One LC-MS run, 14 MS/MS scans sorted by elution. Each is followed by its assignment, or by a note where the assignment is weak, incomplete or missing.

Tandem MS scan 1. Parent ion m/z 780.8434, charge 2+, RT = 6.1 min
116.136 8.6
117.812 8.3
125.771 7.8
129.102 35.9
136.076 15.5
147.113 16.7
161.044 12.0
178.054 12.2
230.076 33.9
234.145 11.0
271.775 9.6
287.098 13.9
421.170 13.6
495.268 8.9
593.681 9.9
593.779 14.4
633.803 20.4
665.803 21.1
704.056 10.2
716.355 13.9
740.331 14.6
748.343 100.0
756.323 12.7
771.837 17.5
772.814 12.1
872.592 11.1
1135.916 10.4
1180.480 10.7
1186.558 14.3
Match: NDGSPERPYYM(+15.99)SK as its M+1 isotope
P(correct): 99%
Chemical formula: C66H98N18O24S
Explained intensity: 65%
Protein: Choline transporter-like protein 2 (slc44a2, Q54I48)
Peak annotations: 129.102 -> y1-H2O | 136.076 -> imm Y | 147.113 -> y1 | 230.076 -> b2 | 234.145 -> y2 | 287.098 -> b3 | 593.779 -> y9^2+ | 633.803 -> y11-CH4SO^2+ | 665.803 -> y11^2+ | 748.343 -> prec-CH4SO^2+ | 756.323 -> b7 | 771.837 -> prec-NH3^2+ | 1186.558 -> y9

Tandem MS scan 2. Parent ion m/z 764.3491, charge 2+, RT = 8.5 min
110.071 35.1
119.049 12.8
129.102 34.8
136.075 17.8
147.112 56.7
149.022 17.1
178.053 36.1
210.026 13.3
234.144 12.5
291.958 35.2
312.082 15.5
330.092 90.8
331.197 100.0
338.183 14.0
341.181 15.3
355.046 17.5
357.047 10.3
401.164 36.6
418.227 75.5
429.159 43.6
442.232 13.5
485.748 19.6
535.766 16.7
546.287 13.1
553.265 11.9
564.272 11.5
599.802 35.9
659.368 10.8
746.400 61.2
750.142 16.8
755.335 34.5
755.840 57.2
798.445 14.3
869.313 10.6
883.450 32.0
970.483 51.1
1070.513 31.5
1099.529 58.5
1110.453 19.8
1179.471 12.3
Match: (+27.99)-EGDVESHSLQSPSK
P(correct): 90%
Chemical formula: C62H98N18O27
Explained intensity: 77%
Protein: Poly [ADP-ribose] polymerase (DDB_G0289141, Q54HY5)
Peak annotations: 110.071 -> imm H | 129.102 -> y1-H2O | 147.112 -> y1 | 234.144 -> y2 | 312.082 -> b3-H2O | 330.092 -> b3 | 331.197 -> y3 | 338.183 -> internal-HSL | 401.164 -> a4 | 418.227 -> y4 | 429.159 -> b4 | 442.232 -> y8^2+ | 485.748 -> y9^2+ | 546.287 -> y5 | 599.802 -> y11^2+ | 659.368 -> y6 | 746.400 -> y7 | 755.335 -> prec-H2O^2+ | 755.840 -> prec-NH3^2+ | 869.313 -> b8 | 883.450 -> y8 | 970.483 -> y9 | 1099.529 -> y10 | 1110.453 -> b10 | 1179.471 -> b11-H2O

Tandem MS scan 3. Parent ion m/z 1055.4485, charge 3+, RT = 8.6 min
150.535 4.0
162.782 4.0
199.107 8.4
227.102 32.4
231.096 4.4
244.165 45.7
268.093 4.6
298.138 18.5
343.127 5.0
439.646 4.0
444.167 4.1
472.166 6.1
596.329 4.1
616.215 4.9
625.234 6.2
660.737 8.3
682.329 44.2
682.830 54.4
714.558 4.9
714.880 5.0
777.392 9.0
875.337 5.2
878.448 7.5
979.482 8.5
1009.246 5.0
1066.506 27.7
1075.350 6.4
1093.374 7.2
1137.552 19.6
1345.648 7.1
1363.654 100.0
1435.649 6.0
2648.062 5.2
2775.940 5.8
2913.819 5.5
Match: EESGSSNDTDASSASDSTAPEASTTTTTTEPK as its M+2 isotope
P(correct): 90%
Chemical formula: C122H196N34O64
Explained intensity: 82%
Protein: Uncharacterized protein (DDB_G0281185, Q54UA6)
Peak annotations: 199.107 -> internal-PE-CO | 227.102 -> internal-PE | 231.096 -> a2 | 244.165 -> y2 | 298.138 -> internal-APE | 472.166 -> b5-H2O | 682.329 -> y13^2+ | 682.830 -> y13^2+ isotope | 777.392 -> y7 | 878.448 -> y8 | 979.482 -> y9 | 1066.506 -> y10 | 1075.350 -> b11-H2O | 1093.374 -> b11 | 1137.552 -> y11 | 1345.648 -> y13-H2O | 1363.654 -> y13

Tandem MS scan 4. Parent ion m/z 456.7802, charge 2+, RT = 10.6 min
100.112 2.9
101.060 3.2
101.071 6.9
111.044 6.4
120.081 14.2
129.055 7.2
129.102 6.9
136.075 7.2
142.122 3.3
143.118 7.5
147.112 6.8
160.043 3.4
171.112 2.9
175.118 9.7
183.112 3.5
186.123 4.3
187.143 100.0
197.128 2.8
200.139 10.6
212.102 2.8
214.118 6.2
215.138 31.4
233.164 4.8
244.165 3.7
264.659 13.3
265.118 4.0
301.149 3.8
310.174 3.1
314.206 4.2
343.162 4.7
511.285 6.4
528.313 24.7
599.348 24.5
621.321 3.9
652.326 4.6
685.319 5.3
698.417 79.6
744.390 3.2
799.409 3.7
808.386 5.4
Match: TIVAPIE(+14.02)R
P(correct): 90%
Chemical formula: C41H73N11O12
Explained intensity: 69%
Protein: Mitochondrial substrate carrier family protein ancA (ancA, O97470)
Peak annotations: 143.118 -> internal-VA-CO | 171.112 -> internal-VA | 175.118 -> y1 | 187.143 -> a2 | 197.128 -> b2-H2O | 215.138 -> b2 | 264.659 -> y4^2+ | 301.149 -> y2-NH3 | 314.206 -> b3 | 511.285 -> y4-NH3 | 528.313 -> y4 | 599.348 -> y5 | 698.417 -> y6

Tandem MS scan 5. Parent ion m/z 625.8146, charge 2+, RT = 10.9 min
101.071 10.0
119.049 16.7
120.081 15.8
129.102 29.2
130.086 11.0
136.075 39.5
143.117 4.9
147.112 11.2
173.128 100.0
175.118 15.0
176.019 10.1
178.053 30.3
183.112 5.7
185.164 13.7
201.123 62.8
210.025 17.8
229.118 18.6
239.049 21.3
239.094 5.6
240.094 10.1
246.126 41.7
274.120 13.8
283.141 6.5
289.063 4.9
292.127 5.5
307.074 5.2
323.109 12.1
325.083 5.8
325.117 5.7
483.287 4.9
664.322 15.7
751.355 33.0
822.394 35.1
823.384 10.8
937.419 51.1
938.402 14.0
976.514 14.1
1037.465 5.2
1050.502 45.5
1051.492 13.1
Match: SILDASS(+27.99)TSVSR
P(correct): 25%
Runners-up: SILDASSTS(+27.99)VSR (prob. 25%); SILDASSTSVS(+27.99)R (prob. 25%); SILDASST(+27.99)SVSR (prob. 10%)
Protein: Uncharacterized protein DDB_G0288629 (DDB_G0288629, Q54IN6)
Peak annotations for the leading candidate: 173.128 -> a2 | 175.118 -> y1 | 183.112 -> b2-H2O | 201.123 -> b2 | 229.118 -> internal-LD | 664.322 -> y6 | 751.355 -> y7 | 822.394 -> y8 | 937.419 -> y9 | 1050.502 -> y10

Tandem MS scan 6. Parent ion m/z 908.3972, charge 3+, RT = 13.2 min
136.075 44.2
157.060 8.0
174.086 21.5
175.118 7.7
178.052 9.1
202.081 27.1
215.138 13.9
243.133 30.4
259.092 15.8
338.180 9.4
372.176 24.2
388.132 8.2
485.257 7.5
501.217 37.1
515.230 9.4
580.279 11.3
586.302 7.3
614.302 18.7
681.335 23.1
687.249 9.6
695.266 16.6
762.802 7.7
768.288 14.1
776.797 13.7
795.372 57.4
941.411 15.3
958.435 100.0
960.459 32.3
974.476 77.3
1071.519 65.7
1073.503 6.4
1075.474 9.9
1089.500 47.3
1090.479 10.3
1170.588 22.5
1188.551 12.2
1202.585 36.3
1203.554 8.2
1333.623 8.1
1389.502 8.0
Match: NSTNQSDFHDNEYVIYNTNQYR as its M+1 isotope
P(correct): 99%
Chemical formula: C116H164N34O43
Explained intensity: 49%
Protein: Poly [ADP-ribose] polymerase (DDB_G0289141, Q54HY5)
Peak annotations: 136.075 -> imm Y | 174.086 -> a2 | 175.118 -> y1 | 202.081 -> b2 | 338.180 -> y2 | 580.279 -> y4 | 681.335 -> y5 | 695.266 -> b12^2+ | 768.288 -> b13-NH3^2+ | 776.797 -> b13^2+ | 795.372 -> y6 | 941.411 -> y7-NH3 | 958.435 -> y7 | 1071.519 -> y8 | 1170.588 -> y9

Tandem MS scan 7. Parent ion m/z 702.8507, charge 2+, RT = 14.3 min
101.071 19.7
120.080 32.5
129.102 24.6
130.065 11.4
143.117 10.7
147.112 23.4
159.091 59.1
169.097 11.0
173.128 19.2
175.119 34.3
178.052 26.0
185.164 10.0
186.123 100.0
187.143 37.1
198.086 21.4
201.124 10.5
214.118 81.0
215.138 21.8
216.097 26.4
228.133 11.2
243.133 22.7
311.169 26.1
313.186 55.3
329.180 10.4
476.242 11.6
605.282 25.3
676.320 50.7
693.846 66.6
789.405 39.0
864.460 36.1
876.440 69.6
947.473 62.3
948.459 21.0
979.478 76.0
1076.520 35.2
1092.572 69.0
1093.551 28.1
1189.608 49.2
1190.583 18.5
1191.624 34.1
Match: QSLEASLAETE(+14.02)GR
P(correct): 75%
Runners-up: QSLEASLAE(+14.02)TEGR (prob. 10%)
Protein: Keratin, type I cytoskeletal 10 (KRT10, P13645)
Peak annotations for the leading candidate: 101.071 -> a1 | 175.119 -> y1 | 198.086 -> b2-H2O | 216.097 -> b2 | 311.169 -> b3-H2O | 329.180 -> b3 | 476.242 -> y4 | 605.282 -> y5 | 676.320 -> y6 | 693.846 -> prec-H2O^2+ | 789.405 -> y7 | 876.440 -> y8 | 947.473 -> y9 | 1076.520 -> y10 | 1189.608 -> y11

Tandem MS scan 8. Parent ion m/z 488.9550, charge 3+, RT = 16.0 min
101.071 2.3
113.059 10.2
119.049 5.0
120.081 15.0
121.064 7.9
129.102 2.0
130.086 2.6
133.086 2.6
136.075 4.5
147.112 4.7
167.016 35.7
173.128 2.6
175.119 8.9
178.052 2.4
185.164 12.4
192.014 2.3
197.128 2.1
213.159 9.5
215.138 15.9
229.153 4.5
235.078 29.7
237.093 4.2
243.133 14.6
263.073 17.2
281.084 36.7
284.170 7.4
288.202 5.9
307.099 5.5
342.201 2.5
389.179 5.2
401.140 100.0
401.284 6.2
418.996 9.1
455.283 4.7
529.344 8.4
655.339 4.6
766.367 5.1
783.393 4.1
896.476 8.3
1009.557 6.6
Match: IEIVILQEELHK as its M+1 isotope
P(correct): 99%
Chemical formula: C67H114N16O20
Explained intensity: 19%
Protein: Uncharacterized protein (DDB_G0269976, Q55CN9)
Peak annotations: 101.071 -> imm Q | 129.102 -> y1-H2O | 130.086 -> y1-NH3 | 147.112 -> y1 | 215.138 -> a2 | 243.133 -> b2 | 284.170 -> y2 | 455.283 -> b4 | 655.339 -> y5 | 766.367 -> y6-NH3 | 783.393 -> y6 | 896.476 -> y7 | 1009.557 -> y8

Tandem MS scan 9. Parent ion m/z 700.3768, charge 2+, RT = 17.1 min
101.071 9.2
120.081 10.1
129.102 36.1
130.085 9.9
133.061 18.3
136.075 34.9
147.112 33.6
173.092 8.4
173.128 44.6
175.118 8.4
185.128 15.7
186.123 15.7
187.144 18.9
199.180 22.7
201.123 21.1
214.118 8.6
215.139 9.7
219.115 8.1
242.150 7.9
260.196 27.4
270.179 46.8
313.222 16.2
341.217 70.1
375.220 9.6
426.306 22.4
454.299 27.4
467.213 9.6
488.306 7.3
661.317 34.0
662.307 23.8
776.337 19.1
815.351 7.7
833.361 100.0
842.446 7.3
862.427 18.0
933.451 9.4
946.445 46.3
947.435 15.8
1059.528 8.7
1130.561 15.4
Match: GVIALLGN(+0.98)GNDDLK
P(correct): 95%
Chemical formula: C60H102N16O22
Explained intensity: 62%
Protein: Talin-A (talA, P0CE95)
Peak annotations: 129.102 -> a2 | 130.085 -> y1-NH3 | 147.112 -> y1 | 185.128 -> internal-IA | 260.196 -> y2 | 270.179 -> b3 | 313.222 -> a4 | 341.217 -> b4 | 375.220 -> y3 | 426.306 -> a5 | 454.299 -> b5 | 661.317 -> y6 | 776.337 -> y7 | 815.351 -> y8-H2O | 833.361 -> y8 | 946.445 -> y9 | 1059.528 -> y10 | 1130.561 -> y11

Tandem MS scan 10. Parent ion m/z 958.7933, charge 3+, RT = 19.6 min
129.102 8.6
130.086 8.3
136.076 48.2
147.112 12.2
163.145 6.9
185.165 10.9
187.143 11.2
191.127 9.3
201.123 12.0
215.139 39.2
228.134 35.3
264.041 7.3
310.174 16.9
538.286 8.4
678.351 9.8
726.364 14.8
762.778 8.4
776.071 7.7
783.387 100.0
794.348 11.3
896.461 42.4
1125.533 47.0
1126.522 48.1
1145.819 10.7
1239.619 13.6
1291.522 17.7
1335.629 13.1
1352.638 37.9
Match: LTYDSDVNQDGTVLNINDIGSTDLYK as its M+1 isotope
P(correct): 70%
Runners-up: LTYDSDVNQDGTVLNIN(+0.98)DIGSTDLYK (prob. 15%)
Protein: EGF-like domain-containing protein (DDB_G0270488, Q55E77)
Peak annotations for the leading candidate: 129.102 -> y1-H2O | 130.086 -> y1-NH3 | 136.076 -> imm Y | 147.112 -> y1 | 187.143 -> a2 | 201.123 -> internal-TV | 215.139 -> b2 | 228.134 -> internal-LN | 310.174 -> y2 | 538.286 -> y4 | 726.364 -> y6 | 783.387 -> y7 | 794.348 -> b7 | 896.461 -> y8 | 1125.533 -> y10 | 1335.629 -> y12-NH3

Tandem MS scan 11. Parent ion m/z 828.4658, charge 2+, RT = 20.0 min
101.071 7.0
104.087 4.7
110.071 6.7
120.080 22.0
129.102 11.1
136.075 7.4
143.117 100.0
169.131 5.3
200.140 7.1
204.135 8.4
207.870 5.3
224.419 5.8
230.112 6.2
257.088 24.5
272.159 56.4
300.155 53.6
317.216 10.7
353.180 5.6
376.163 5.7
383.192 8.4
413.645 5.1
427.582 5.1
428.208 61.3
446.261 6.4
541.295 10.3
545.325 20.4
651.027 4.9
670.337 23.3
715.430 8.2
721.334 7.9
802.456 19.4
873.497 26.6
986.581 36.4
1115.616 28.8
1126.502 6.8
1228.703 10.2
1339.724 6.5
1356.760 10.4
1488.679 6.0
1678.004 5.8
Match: (+57.02)-IEQLELASAVVELGK
P(correct): 50%
Runners-up: IE(+57.02)QLELASAVVELGK (prob. 25%)
Peak annotations for the leading candidate: 101.071 -> imm Q | 129.102 -> y1-H2O | 143.117 -> a1 | 204.135 -> y2 | 230.112 -> internal-ASA | 272.159 -> a2 | 300.155 -> b2 | 317.216 -> y3 | 428.208 -> b3 | 446.261 -> y4 | 541.295 -> b4 | 545.325 -> y5 | 670.337 -> b5 | 715.430 -> y7 | 802.456 -> y8 | 873.497 -> y9 | 986.581 -> y10 | 1115.616 -> y11 | 1228.703 -> y12 | 1356.760 -> y13

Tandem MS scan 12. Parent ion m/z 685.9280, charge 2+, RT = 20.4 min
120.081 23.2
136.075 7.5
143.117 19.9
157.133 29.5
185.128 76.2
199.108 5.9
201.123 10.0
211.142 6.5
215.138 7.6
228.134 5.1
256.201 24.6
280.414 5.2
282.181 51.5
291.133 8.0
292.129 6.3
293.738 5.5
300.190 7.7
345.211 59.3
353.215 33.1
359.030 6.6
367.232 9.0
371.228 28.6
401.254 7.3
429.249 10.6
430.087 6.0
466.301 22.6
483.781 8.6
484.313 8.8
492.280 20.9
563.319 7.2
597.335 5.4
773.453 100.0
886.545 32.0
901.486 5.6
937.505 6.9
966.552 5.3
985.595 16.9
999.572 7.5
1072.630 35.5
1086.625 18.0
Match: IAISVIPIAFPTK as its M+1 isotope
P(correct): 99%
Chemical formula: C67H112N14O16
Explained intensity: 74%
Protein: Uncharacterized protein (DDB_G0275305, Q553W1)
Peak annotations: 120.081 -> imm F | 157.133 -> a2 | 185.128 -> b2 | 199.108 -> internal-PT | 201.123 -> internal-IS | 211.142 -> internal-IP | 282.181 -> internal-PIA | 300.190 -> internal-ISV | 345.211 -> y3 | 367.232 -> b4-H2O | 371.228 -> internal-AISV | 429.249 -> internal-PIAF | 466.301 -> b5-H2O | 484.313 -> b5 | 492.280 -> y4 | 563.319 -> y5 | 773.453 -> y7 | 886.545 -> y8 | 985.595 -> y9 | 1072.630 -> y10

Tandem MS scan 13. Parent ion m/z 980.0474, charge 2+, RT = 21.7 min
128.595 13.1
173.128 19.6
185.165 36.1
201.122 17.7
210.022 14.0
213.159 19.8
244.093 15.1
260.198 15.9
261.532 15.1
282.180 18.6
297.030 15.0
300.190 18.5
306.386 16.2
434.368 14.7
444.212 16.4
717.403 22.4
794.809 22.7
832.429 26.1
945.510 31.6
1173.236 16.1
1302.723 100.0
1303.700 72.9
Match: VISLNEPFLIDDQTLIK as its M+1 isotope
P(correct): 90%
Chemical formula: C90H148N20O28
Explained intensity: 61%
Protein: AAA+ ATPase domain-containing protein (DDB_G0268504, Q55GE4)
Peak annotations: 173.128 -> internal-IS-CO | 185.165 -> a2 | 201.122 -> internal-IS | 213.159 -> b2 | 244.093 -> internal-NE | 260.198 -> y2 | 282.180 -> b3-H2O | 300.190 -> b3 | 717.403 -> y6 | 832.429 -> y7 | 945.510 -> y8 | 1302.723 -> y11

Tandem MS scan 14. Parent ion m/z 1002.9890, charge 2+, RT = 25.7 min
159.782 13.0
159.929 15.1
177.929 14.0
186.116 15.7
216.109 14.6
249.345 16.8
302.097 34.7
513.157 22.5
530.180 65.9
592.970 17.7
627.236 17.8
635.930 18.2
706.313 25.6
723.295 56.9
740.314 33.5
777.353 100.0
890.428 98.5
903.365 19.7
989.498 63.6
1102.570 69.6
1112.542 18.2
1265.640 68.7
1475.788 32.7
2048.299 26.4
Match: (+27.99)-SDANNPLYLVLAC(+57.02)EELR
P(correct): 70%
Runners-up: S(+27.99)DANNPLYLVLAC(+57.02)EELR (prob. 15%)
Protein: WD40 repeat-containing protein (DDB_G0293070, Q54CB5)
Peak annotations for the leading candidate: 302.097 -> b3 | 513.157 -> b5-NH3 | 530.180 -> b5 | 627.236 -> b6 | 706.313 -> y5 | 723.295 -> b7-NH3 | 740.314 -> b7 | 777.353 -> y6 | 890.428 -> y7 | 903.365 -> b8 | 989.498 -> y8 | 1102.570 -> y9 | 1265.640 -> y10 | 1475.788 -> y12

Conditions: Species listed for the study: Dictyostelium discoideum and Salmonella enterica subsp. enterica serovar Typhimurium str. 14028S. Vacuole-enriched fractions run on NuPAGE 4-12% gel, each lane cut into 10 slices, reduced, alkylated, in-gel trypsin digestion, C18 desalting; nano-LC (EASY-nLC 1000, 15 cm C18, 30 min gradient) on Q Exactive Plus, DDA top-10 HCD. Sample conditions: fraction: gel slice 1. Digestion enzyme: trypsin. MS/MS fragmentation: HCD.